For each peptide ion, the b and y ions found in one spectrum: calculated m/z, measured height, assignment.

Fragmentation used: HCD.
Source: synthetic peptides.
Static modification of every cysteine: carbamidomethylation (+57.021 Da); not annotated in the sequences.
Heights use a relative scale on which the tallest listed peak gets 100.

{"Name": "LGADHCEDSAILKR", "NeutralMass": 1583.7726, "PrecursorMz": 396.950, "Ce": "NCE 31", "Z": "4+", "mz": [171.113, 175.119, 208.653, 265.195, 300.713, 303.214, 344.229, 401.743, 410.208, 416.298, 448.551, 466.264, 472.230, 491.237, 529.382, 546.279, 600.419, 614.809, 672.322, 687.451, 783.309, 802.478, 931.521, 1056.405, 1091.551], "I": [5, 30, 7, 14, 7, 31, 14, 1, 8, 100, 5, 1, 3, 24, 59, 10, 23, 8, 3, 15, 1, 9, 3, 4, 1], "label": ["b(2)", "y(1)", "y(3)^2", "y(4)^2", "y(5)^2", "y(2)", "y(6)^2", "y(7)^2", "y(10)^3", "y(3)", "y(11)^3", "y(8)^2", "y(12)^3", "y(13)^3", "y(4)", "y(9)^2", "y(5)", "y(10)^2", "y(11)^2", "y(6)", "b(7)", "y(7)", "y(8)", "b(10)", "y(9)"]}

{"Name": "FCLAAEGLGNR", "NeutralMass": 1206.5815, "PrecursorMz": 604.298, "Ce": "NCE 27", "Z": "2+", "mz": [175.119, 289.162, 308.106, 346.183, 358.688, 421.190, 450.749, 459.267, 492.228, 516.289, 530.764, 563.265, 645.331, 692.307, 716.369, 749.329, 787.406, 862.413, 900.490, 1060.520], "I": [2, 2, 75, 11, 1, 27, 1, 4, 10, 32, 10, 3, 31, 3, 59, 1, 90, 1, 100, 5], "label": ["y(1)", "y(2)", "b(2)", "y(3)", "y(7)^2", "b(3)", "y(9)^2", "y(4)", "b(4)", "y(5)", "y(10)^2", "b(5)", "y(6)", "b(6)", "y(7)", "b(7)", "y(8)", "b(8)", "y(9)", "y(10)"]}

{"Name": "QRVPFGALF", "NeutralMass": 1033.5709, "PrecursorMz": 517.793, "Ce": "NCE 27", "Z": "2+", "mz": [166.086, 279.170, 285.167, 343.193, 378.711, 384.235, 435.253, 628.357, 651.350, 685.378, 750.419, 756.415, 869.499], "I": [30, 20, 1, 3, 32, 4, 10, 4, 3, 9, 1, 100, 36], "label": ["y(1)", "y(2)", "b(2)", "b(6)^2", "b(7)^2", "b(3)", "b(8)^2", "b(5)", "y(6)", "b(6)", "y(7)", "b(7)", "b(8)"]}

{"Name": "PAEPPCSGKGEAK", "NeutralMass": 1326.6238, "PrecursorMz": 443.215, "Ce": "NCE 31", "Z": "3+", "mz": [147.113, 169.097, 218.150, 298.140, 395.193, 404.214, 467.227, 492.245, 515.753, 555.748, 589.330, 591.266, 615.793, 676.362, 739.308, 796.329, 836.393, 933.446], "I": [25, 52, 54, 51, 49, 13, 84, 8, 79, 24, 14, 8, 100, 28, 9, 10, 9, 74], "label": ["y(1)", "b(2)", "y(2)", "b(3)", "b(4)", "y(4)", "y(9)^2", "b(5)", "y(10)^2", "b(11)^2", "y(6)", "b(12)^2", "y(12)^2", "y(7)", "b(7)", "b(8)", "y(8)", "y(9)"]}

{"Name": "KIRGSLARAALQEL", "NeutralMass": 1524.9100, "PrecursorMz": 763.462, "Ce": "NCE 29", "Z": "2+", "mz": [132.102, 389.203, 398.287, 441.785, 569.364, 633.394, 642.873, 697.915, 699.415, 1128.637], "I": [10, 8, 29, 18, 18, 13, 18, 100, 16, 40], "label": ["y(1)", "y(3)", "b(3)", "b(8)^2", "b(11)^2", "b(12)^2", "y(12)^2", "b(13)^2", "y(13)^2", "y(11)"]}

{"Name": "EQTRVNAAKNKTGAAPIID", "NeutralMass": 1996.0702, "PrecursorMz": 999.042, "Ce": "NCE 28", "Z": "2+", "mz": [247.129, 457.266, 528.303, 735.395, 770.913, 819.440, 875.982, 932.524, 934.521, 998.538, 999.547, 1240.676, 1540.819], "I": [2, 10, 3, 2, 16, 3, 14, 24, 2, 28, 100, 4, 4], "label": ["y(2)", "y(4)", "y(5)", "b(14)^2", "b(15)^2", "b(16)^2", "b(17)^2", "b(18)^2", "y(18)^2", "b(9)", "y(10)", "b(11)", "b(15)"]}

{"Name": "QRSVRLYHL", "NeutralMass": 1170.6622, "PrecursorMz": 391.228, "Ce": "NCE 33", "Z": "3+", "mz": [132.102, 269.161, 285.167, 314.188, 351.208, 370.730, 372.199, 400.742, 432.224, 444.259, 452.262, 471.267, 520.791, 545.308, 627.369, 740.453, 887.510, 903.516], "I": [28, 12, 4, 60, 1, 34, 3, 1, 3, 12, 100, 5, 52, 1, 1, 3, 5, 13], "label": ["y(1)", "y(2)", "b(2)", "b(5)^2", "y(5)^2", "b(6)^2", "b(3)", "y(6)^2", "y(3)", "y(7)^2", "b(7)^2", "b(4)", "b(8)^2", "y(4)", "b(5)", "b(6)", "y(7)", "b(7)"]}

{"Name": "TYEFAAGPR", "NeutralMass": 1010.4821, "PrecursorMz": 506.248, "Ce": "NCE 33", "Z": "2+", "mz": [175.119, 236.137, 265.118, 272.172, 309.672, 329.193, 394.161, 400.230, 455.725, 471.267, 618.336, 747.378, 910.442], "I": [14, 1, 46, 7, 1, 17, 13, 23, 1, 36, 61, 100, 6], "label": ["y(1)", "y(5)^2", "b(2)", "y(2)", "y(6)^2", "y(3)", "b(3)", "y(4)", "y(8)^2", "y(5)", "y(6)", "y(7)", "y(8)"]}

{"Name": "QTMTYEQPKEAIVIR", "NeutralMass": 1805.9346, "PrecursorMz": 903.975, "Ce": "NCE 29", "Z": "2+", "mz": [175.119, 230.114, 387.271, 571.393, 700.435, 723.901, 789.421, 828.530, 839.945, 925.583, 1053.641, 1182.684, 1345.747, 1446.795, 1577.836], "I": [13, 15, 5, 10, 6, 21, 30, 3, 16, 100, 32, 34, 21, 14, 6], "label": ["y(1)", "b(2)", "y(3)", "y(5)", "y(6)", "y(12)^2", "y(13)^2", "y(7)", "y(14)^2", "y(8)", "y(9)", "y(10)", "y(11)", "y(12)", "y(13)"]}